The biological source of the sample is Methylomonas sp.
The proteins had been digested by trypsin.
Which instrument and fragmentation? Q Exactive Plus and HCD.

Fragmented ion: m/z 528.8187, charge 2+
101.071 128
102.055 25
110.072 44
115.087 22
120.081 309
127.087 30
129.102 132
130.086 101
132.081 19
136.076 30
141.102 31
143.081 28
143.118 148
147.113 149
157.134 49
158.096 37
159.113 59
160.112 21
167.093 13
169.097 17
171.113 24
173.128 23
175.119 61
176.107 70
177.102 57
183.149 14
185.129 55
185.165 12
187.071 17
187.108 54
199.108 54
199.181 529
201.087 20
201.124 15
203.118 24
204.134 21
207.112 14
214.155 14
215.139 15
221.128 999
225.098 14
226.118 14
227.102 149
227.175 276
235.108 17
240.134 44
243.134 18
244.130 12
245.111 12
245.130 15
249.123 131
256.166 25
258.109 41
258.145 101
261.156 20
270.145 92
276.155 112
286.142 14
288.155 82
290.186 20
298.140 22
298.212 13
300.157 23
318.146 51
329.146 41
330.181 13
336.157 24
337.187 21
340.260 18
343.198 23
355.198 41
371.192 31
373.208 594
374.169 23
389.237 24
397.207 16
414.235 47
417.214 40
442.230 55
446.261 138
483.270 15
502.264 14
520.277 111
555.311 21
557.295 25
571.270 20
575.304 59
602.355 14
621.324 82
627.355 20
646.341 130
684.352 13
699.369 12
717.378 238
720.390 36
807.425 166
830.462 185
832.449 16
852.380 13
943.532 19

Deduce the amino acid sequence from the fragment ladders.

Taking the precursor at m/z 528.8187 with its charge of 2+, we get a neutral mass of 1055.623 Da.

y series, C-terminal residue first, counted from water plus a proton (19.018):
y1 147.113: +128.095 = K
y2 276.155: +129.042 = E
y3 389.237: +113.082 = L/I
y4 446.261: +57.024 = G
y5 575.304: +129.043 = E
y6 646.341: +71.037 = A
y7 717.378: +71.037 = A
y8 830.462: +113.084 = L/I
Interval from the last y ion to the full peptide (MH+): 226.17 = tentatively L/I + L/I

The b ions, taken from the N-terminus, build up from a proton (1.007):
b2 227.175: +226.168 = tentatively L/I + L/I
b3 340.260: +113.085 = L/I

The steps fix [226.168]LAAEGLEK, where a mass stands for residues that they leave open. Leu and Ile weigh the same, so both are written L.

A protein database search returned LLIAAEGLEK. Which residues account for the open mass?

LL weighs 226.168, for the gap of 226.168.
The whole peptide comes to 1055.623 Da, against 1055.623 measured.

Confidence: almost certain, 99%
Interpreted peaks: 199.181 a(2); 227.175 b(2); 717.378 y(7); 830.462 y(8); 147.113 y(1); 446.261 y(4); 129.102 y(1)-H2O; 646.341 y(6); 276.155 y(2); 130.086 y(1)-NH3; 258.145 y(2)-H2O; 288.155 y(5)++; 575.304 y(5); 329.146 internal-AAEG; 258.109 internal-AEG; 371.192 internal-AEGL; 557.295 y(5)-H2O; 102.055 E immonium; 256.166 internal-IAA; 389.237 y(3); 300.157 internal-EGL; 340.260 b(3); 298.212 internal-LIA; 699.369 y(7)-H2O
Apparently also in the isolation window: TFSVTFPEK [z=2] - 249.123 b(2); 336.157 b(3); 373.208 y(3); 520.277 y(4); 621.324 y(5); 720.390 y(6); 807.425 y(7)